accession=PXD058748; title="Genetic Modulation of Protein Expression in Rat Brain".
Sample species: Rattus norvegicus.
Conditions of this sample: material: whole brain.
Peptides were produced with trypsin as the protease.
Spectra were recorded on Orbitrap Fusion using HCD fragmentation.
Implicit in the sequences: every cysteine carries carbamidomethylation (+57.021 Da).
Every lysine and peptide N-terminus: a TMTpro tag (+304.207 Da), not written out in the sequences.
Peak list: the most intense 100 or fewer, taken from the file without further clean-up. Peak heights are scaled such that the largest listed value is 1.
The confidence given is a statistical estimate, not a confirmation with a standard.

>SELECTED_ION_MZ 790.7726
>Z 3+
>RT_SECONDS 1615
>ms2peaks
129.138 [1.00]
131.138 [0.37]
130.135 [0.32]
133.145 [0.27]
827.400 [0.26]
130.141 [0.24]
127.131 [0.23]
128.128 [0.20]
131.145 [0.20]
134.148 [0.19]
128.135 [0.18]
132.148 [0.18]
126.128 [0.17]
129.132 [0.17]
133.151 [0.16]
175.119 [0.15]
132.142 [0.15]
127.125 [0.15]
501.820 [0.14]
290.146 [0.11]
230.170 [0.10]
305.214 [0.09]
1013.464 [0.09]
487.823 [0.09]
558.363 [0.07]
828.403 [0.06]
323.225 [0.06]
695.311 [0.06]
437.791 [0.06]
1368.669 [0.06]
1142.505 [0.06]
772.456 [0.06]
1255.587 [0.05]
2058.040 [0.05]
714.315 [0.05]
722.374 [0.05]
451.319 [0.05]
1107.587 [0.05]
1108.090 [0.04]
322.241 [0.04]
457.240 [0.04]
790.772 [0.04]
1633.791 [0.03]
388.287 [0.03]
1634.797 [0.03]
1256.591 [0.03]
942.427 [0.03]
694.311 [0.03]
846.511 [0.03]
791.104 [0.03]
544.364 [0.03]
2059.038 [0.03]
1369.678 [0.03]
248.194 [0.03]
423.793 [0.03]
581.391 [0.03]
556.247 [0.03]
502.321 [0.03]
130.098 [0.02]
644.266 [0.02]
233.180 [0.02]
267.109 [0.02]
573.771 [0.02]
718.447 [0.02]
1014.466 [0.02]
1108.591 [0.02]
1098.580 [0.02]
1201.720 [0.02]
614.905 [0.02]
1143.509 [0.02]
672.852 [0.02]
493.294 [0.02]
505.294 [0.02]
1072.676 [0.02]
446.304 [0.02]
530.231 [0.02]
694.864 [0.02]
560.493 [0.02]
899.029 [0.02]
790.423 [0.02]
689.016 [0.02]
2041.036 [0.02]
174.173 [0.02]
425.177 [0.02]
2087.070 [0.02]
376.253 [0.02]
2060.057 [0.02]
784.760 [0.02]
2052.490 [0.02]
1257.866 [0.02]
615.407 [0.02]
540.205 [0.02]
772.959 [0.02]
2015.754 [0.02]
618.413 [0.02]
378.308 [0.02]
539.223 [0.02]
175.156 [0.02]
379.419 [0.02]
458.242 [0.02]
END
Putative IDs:
1) KHQLLEADISAHEDR - almost certain
Modified residues: only the fixed ones
Explained intensity: 80%
Bond coverage: 12 of 14
Precursor neutral mass: 2369.296 Da
Assignments:
129.138 reporter ion
131.138 reporter ion
130.135 reporter ion
133.145 reporter ion
827.400 y7
130.141 reporter ion
127.131 reporter ion
128.128 reporter ion
131.145 reporter ion
134.148 reporter ion
128.135 reporter ion
132.148 reporter ion
126.128 reporter ion
129.132 reporter ion
133.151 reporter ion
175.119 y1
132.142 reporter ion
127.125 reporter ion
501.820 b3^2
290.146 y2
305.214 whole tag
1013.464 y9
558.363 b4^2
828.403 y7 iso1
437.791 b2^2
1368.669 y12
1142.505 y10
772.456 b8^2
1255.587 y11
714.315 y6
790.772 prec^3
1633.791 y14
1634.797 y14 iso1
1256.591 y11 iso1
942.427 y8
791.104 prec^3 iso1
1369.678 y12 iso1
556.247 y4
502.321 b3^2 iso1
267.109 int(HE)
1014.466 y9 iso1
614.905 b5^2
1143.509 y10 iso1
899.029 b11-H2O^2
425.177 int(SAHE)
784.760 prec-H2O^3
615.407 b5^2 iso1
772.959 b8^2 iso1
539.223 y4-NH3